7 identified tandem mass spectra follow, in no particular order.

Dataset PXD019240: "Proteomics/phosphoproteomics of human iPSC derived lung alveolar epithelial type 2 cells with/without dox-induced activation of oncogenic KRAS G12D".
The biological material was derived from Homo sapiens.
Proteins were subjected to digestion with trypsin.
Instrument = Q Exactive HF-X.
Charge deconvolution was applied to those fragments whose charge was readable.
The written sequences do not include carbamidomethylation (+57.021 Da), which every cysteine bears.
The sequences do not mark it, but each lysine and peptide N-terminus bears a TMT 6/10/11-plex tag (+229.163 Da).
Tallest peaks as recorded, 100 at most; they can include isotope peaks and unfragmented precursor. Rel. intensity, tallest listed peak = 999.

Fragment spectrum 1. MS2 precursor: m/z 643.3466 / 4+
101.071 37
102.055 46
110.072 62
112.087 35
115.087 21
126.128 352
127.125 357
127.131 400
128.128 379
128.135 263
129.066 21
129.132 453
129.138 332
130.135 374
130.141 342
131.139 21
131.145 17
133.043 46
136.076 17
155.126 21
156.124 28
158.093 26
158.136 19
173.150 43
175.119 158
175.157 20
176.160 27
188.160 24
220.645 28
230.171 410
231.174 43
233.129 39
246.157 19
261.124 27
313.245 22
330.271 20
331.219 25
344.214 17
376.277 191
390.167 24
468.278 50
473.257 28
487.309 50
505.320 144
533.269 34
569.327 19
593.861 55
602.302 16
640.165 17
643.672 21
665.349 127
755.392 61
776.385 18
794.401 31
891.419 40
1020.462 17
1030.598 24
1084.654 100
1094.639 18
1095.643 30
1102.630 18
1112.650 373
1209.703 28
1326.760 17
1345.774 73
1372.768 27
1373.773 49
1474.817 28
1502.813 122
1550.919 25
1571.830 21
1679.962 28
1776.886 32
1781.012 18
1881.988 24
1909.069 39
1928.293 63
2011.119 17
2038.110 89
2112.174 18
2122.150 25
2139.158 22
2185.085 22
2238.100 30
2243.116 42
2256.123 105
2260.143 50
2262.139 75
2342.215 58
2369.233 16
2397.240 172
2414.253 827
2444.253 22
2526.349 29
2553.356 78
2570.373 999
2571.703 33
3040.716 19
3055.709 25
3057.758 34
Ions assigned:
175.12: y1 +R
533.27: y4 +TQE
891.42: y7 +TQE
1020.46: y8 +E
344.21: b1 +N
473.26: b2 +E
602.30: b3 +E
1030.60: b5 +KA
1550.92: b7 +YK
1679.96: b8 +E
1781.01: b9 +T
1909.07: b10 +Q
2038.11: b11 +E
2139.16: b12 +T
158.09: y1-NH3
2122.15: b12-NH3
2570.37: parent
101.07: immonium Q
102.06: immonium E
112.09: immonium R-NH3
136.08: immonium Y
230.17: intact tag
126.13: reporter ion
127.13: reporter ion
127.13: reporter ion
128.13: reporter ion
128.14: reporter ion
129.13: reporter ion
129.14: reporter ion
130.14: reporter ion
130.14: reporter ion
131.14: reporter ion
131.15: reporter ion
231.17: intact tag isotope
Best hit: NEEKAYKETQETQER
Assignment confidence: 0.90
Mods: only the fixed ones
Share of listed intensity explained: 58%
Protein's organism: Homo sapiens
Observed mass: 2569.357 Da
Stretches of unproven order: K4-A5, Y6-K7, Q13-E14

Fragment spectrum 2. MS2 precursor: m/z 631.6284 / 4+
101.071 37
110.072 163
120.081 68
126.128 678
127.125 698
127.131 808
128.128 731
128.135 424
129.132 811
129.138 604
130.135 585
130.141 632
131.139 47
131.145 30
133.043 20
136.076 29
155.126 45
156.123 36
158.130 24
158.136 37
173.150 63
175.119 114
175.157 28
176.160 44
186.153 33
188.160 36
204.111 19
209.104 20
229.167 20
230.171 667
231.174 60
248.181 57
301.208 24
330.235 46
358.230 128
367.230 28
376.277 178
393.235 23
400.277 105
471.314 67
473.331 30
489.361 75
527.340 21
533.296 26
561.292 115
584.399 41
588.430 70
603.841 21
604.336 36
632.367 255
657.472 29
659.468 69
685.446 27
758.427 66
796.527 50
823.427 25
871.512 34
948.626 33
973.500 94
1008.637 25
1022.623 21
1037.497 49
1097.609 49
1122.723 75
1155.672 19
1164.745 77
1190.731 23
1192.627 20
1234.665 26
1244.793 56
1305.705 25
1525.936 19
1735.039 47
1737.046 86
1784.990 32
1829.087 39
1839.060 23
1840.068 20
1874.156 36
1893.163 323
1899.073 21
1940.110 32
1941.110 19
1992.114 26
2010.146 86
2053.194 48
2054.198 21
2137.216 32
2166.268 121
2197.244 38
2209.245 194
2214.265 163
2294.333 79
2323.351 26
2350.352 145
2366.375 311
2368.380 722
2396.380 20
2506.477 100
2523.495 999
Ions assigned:
376.28: y1 +K
948.63: y4 +SQK
1190.73: y6 +NQ
1839.06: y9 +MCK
1940.11: y10 +T
2053.19: y11 +L
2166.27: y12 +I
358.23: b1 +Q
471.31: b2 +I
584.40: b3 +L
685.45: b4 +T
330.24: a1
2523.50: parent
101.07: immonium Q
133.04: immonium C(cam)
230.17: intact tag
126.13: reporter ion
127.13: reporter ion
127.13: reporter ion
128.13: reporter ion
128.14: reporter ion
129.13: reporter ion
129.14: reporter ion
130.14: reporter ion
130.14: reporter ion
131.14: reporter ion
131.15: reporter ion
231.17: intact tag isotope
1840.07: y9 isotope
1941.11: y10 isotope
2054.20: y11 isotope
Best hit: QILTMCKNQSQKK
Assignment confidence: 0.90
Mods: only the fixed ones
Share of listed intensity explained: 63%
Protein's organism: Homo sapiens
Observed mass: 2522.484 Da
Stretches of unproven order: M5-K7, N8-Q9, S10-K12

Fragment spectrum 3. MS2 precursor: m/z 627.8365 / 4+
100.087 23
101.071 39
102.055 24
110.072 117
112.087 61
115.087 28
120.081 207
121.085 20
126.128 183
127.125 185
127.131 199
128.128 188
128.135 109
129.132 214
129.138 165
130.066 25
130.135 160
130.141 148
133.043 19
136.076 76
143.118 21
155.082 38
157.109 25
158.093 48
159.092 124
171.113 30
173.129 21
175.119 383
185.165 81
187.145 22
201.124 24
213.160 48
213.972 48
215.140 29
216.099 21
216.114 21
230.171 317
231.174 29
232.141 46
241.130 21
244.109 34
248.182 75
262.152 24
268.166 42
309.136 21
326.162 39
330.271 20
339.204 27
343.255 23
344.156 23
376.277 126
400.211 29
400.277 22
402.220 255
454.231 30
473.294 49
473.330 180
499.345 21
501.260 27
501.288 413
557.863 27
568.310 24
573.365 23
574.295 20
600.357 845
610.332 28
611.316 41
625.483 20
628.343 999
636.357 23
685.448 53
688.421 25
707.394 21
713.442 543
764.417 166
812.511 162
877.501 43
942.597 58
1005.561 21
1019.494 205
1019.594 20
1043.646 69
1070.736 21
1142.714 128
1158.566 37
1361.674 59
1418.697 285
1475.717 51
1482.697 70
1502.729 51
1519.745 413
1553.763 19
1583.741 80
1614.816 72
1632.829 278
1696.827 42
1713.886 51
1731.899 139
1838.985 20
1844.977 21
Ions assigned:
175.12: y1 +R
1482.70: y13
1583.74: y14 +T
1696.83: y15 +L
402.22: b2 +GD
501.29: b3 +V
600.36: b4 +V
713.44: b5 +I
812.51: b6 +V
157.11: y1-H2O
158.09: y1-NH3
574.30: y5-CH4SO
1019.49: y10-CH4SO
1361.67: y12-CH4SO
1418.70: y13-CH4SO
1519.75: y14-CH4SO
1632.83: y15-CH4SO
1731.90: y16-CH4SO
1844.98: y17-CH4SO
473.29: a3
685.45: a5
155.08: internal PG
185.17: internal VI-CO
187.15: internal LT-CO
213.16: internal VI
215.14: internal LT
216.10: internal TN
216.11: internal GW-CO
244.11: internal GW
400.21: internal GWR
501.26: internal TGWR
112.09: immonium R-NH3
120.08: immonium F
159.09: immonium W
230.17: intact tag
126.13: reporter ion
127.13: reporter ion
127.13: reporter ion
128.13: reporter ion
128.14: reporter ion
129.13: reporter ion
129.14: reporter ion
130.14: reporter ion
130.14: reporter ion
121.09: immonium F isotope
231.17: intact tag isotope
Best hit: GDVVIVLTGWRPGSGFTNTM(ox)R
Assignment confidence: 0.85
Mods: oxidation on M20
Share of listed intensity explained: 68%
Protein's organism: Homo sapiens
Observed mass: 2507.317 Da
Stretches of unproven order: G1-D2, G9-M20

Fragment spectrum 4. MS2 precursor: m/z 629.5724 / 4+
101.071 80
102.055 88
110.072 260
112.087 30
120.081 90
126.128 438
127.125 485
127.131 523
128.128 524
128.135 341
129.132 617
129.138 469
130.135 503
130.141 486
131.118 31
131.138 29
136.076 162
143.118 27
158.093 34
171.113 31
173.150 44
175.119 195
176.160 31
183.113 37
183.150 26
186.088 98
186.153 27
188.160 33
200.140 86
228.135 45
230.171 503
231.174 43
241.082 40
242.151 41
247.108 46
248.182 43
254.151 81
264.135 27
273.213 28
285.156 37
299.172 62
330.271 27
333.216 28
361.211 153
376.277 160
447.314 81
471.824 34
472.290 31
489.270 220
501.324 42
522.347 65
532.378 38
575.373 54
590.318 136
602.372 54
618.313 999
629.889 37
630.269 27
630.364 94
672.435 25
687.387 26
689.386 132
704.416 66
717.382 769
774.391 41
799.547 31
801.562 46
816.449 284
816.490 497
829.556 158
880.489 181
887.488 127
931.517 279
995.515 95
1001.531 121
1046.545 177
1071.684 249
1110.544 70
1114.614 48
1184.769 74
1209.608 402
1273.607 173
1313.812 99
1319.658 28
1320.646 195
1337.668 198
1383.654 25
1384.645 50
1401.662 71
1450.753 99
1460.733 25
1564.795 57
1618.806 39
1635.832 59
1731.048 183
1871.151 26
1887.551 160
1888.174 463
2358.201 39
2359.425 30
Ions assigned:
175.12: y1 +R
532.38: y2 +K
880.49: y6
995.52: y7 +D
1110.54: y8 +D
1273.61: y9 +Y
1401.66: y10 +Q
361.21: b1 +M
489.27: b2 +Q
618.31: b3 +E
717.38: b4 +V
816.45: b5 +V
887.49: b6 +A
1001.53: b7 +N
1114.61: b8 +L
158.09: y1-NH3
672.44: y4-CH4SO
816.49: y6-CH4SO
931.52: y7-CH4SO
1046.55: y8-CH4SO
1209.61: y9-CH4SO
1337.67: y10-CH4SO
1383.65: y10-H2O
1384.65: y10-NH3
1450.75: y11-CH4SO
1564.80: y12-CH4SO
1635.83: y13-CH4SO
333.22: a1
590.32: a3
689.39: a4
285.16: internal VAN
299.17: internal ANL
101.07: immonium Q
102.06: immonium E
112.09: immonium R-NH3
136.08: immonium Y
230.17: intact tag
126.13: reporter ion
127.13: reporter ion
127.13: reporter ion
128.13: reporter ion
128.14: reporter ion
129.13: reporter ion
129.14: reporter ion
130.14: reporter ion
130.14: reporter ion
131.14: reporter ion
231.17: intact tag isotope
Best hit: MQEVVANLQYDDGSGM(ox)KR
Assignment confidence: 0.99
Mods: oxidation on M16
Share of listed intensity explained: 74%
Protein's organism: Homo sapiens
Observed mass: 2514.260 Da
Stretches of unproven order: G13-M16

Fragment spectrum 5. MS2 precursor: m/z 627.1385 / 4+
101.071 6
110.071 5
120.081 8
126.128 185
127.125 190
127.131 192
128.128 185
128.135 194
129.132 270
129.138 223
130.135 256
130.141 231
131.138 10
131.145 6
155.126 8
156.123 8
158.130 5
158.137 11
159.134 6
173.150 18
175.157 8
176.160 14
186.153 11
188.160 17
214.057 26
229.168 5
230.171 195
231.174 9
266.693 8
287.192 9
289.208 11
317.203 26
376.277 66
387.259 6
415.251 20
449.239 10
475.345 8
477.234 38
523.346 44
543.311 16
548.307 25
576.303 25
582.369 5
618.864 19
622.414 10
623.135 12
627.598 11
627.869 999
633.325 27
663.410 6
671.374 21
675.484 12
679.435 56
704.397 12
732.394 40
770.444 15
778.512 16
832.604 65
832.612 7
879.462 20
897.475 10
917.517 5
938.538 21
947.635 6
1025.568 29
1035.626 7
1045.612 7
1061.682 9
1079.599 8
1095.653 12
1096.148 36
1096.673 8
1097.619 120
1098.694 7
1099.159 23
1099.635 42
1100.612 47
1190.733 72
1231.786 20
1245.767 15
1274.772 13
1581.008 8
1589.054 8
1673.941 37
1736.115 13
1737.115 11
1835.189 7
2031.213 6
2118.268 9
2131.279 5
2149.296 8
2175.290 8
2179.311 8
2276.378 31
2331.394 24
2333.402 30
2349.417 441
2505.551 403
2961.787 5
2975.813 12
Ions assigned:
376.28: y1 +K
475.35: y2 +V
832.60: y3 +K
947.64: y4 +D
1061.68: y5 +N
1231.79: y7 +GL
1589.05: y8 +K
1736.12: y9 +F
1835.19: y10 +V
287.19: b1 +G
415.25: b2 +Q
543.31: b3 +Q
671.37: b4 +Q
770.44: b5 +V
917.52: b6 +F
1274.77: b7 +K
1673.94: b11
2031.21: b12 +K
387.26: a2
2505.55: parent
101.07: immonium Q
120.08: immonium F
230.17: intact tag
126.13: reporter ion
127.13: reporter ion
127.13: reporter ion
128.13: reporter ion
128.14: reporter ion
129.13: reporter ion
129.14: reporter ion
130.14: reporter ion
130.14: reporter ion
131.14: reporter ion
131.15: reporter ion
231.17: intact tag isotope
1737.12: y9 isotope
Best hit: GQQQVFKGLNDKVK
Assignment confidence: 0.90
Mods: only the fixed ones
Share of listed intensity explained: 53%
Protein's organism: Homo sapiens
Observed mass: 2504.525 Da
Stretches of unproven order: G8-L9

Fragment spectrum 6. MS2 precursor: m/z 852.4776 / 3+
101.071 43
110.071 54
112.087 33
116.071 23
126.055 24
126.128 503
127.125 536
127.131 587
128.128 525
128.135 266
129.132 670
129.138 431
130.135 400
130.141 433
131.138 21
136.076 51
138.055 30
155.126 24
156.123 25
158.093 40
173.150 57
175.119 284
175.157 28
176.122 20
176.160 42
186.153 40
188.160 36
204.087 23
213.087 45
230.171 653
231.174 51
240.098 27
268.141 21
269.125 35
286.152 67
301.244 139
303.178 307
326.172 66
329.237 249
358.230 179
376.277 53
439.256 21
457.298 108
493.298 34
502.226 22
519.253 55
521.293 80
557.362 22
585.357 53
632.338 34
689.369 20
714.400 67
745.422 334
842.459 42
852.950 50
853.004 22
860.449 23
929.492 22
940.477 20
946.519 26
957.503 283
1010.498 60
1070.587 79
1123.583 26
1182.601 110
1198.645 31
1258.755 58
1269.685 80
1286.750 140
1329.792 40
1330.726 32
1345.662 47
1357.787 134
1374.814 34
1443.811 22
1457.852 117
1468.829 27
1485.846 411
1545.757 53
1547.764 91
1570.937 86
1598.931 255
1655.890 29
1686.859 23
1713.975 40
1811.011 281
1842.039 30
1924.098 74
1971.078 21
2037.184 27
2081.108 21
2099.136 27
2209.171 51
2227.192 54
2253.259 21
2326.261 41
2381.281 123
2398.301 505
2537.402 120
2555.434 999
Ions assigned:
175.12: y1 +R
303.18: y2 +Q
519.25: y4 +SE
632.34: y5 +L
745.42: y6 +L
860.45: y7 +D
957.50: y8 +P
1070.59: y9 +L
1198.65: y10 +Q
1269.69: y11 +A
1713.98: y13 +SK
1842.04: y14 +Q
1971.08: y15 +E
2099.14: y16 +Q
2227.19: y17 +Q
329.24: b1 +V
457.30: b2 +Q
585.36: b3 +Q
714.40: b4 +E
842.46: b5 +Q
929.49: b6 +S
1286.75: b7 +K
1357.79: b8 +A
1485.85: b9 +Q
1598.93: b10 +L
1811.01: b12 +PD
1924.10: b13 +L
2037.18: b14 +L
2253.26: b16 +SE
158.09: y1-NH3
286.15: y2-NH3
502.23: y4-NH3
940.48: y8-NH3
2081.11: y16-H2O
2209.17: y17-H2O
1468.83: b9-NH3
301.24: a1
557.36: a3
1258.76: a7
1329.79: a8
1457.85: a9
1570.94: a10
2555.43: parent
213.09: internal PD
326.17: internal LPD
439.26: internal LPDL
101.07: immonium Q
112.09: immonium R-NH3
230.17: intact tag
126.13: reporter ion
127.13: reporter ion
127.13: reporter ion
128.13: reporter ion
128.14: reporter ion
129.13: reporter ion
129.14: reporter ion
130.14: reporter ion
130.14: reporter ion
131.14: reporter ion
176.12: y1 isotope
231.17: intact tag isotope
Best hit: VQQEQSKAQLPDLLSEQR
Assignment confidence: 0.99
Mods: only the fixed ones
Share of listed intensity explained: 82%
Protein's organism: Homo sapiens
Observed mass: 2554.411 Da
Stretches of unproven order: S15-E16

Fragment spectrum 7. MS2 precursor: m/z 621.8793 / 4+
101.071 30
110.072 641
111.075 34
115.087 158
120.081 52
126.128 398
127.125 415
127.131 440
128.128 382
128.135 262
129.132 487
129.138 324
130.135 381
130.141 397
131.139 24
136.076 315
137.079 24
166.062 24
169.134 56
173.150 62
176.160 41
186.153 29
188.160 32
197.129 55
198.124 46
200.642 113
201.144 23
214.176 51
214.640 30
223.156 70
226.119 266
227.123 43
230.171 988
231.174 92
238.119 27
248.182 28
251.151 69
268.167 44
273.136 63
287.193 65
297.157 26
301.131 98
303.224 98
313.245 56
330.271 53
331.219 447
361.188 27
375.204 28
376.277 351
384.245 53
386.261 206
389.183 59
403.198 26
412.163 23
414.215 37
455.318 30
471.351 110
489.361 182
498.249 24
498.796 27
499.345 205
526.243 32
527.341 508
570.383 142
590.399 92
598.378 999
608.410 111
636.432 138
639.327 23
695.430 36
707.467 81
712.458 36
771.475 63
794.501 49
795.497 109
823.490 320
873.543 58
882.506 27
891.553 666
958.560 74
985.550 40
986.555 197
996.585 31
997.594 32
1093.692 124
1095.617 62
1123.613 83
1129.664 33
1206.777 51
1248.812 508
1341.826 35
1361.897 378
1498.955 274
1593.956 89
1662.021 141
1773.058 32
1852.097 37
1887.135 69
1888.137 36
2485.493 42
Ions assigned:
376.28: y1 +K
489.36: y2 +L
636.43: y3 +F
707.47: y4 +A
794.50: y5 +S
891.55: y6 +P
1248.81: y7 +K
1361.90: y8 +L
1498.96: y9 +H
1662.02: y10 +Y
1887.14: y12 +PQ
331.22: b1 +T
527.34: b3 +PV
598.38: b4 +A
695.43: b5 +P
823.49: b6 +Q
986.56: b7 +Y
1123.61: b8 +H
1593.96: b10 +LK
471.35: y2-H2O
873.54: y6-H2O
1773.06: y11-NH3
303.22: a1
499.35: a3
570.38: a4
795.50: a6
958.56: a7
1095.62: a8
169.13: internal PV-CO
197.13: internal PV
198.12: internal PQ-CO
223.16: internal HL-CO
226.12: internal PQ
251.15: internal HL
268.17: internal PVA
273.14: internal YH-CO
297.16: internal APQ
301.13: internal YH
389.18: internal PQY
403.20: internal PSAF
414.22: internal YHL
455.32: internal KP
526.24: internal PQYH
608.41: internal HLK
639.33: internal PQYHL
771.48: internal YHLK
996.59: internal PQYHLK
101.07: immonium Q
110.07: immonium H
120.08: immonium F
136.08: immonium Y
230.17: intact tag
126.13: reporter ion
127.13: reporter ion
127.13: reporter ion
128.13: reporter ion
128.14: reporter ion
129.13: reporter ion
129.14: reporter ion
130.14: reporter ion
130.14: reporter ion
131.14: reporter ion
111.08: immonium H isotope
137.08: immonium Y isotope
227.12: internal PQ isotope
231.17: intact tag isotope
997.59: internal PQYHLK isotope
1888.14: y12 isotope
Best hit: TPVAPQYHLKPSAFLK
Assignment confidence: 0.99
Mods: only the fixed ones
Share of listed intensity explained: 89%
Protein's organism: Homo sapiens
Observed mass: 2483.488 Da
Stretches of unproven order: P2-V3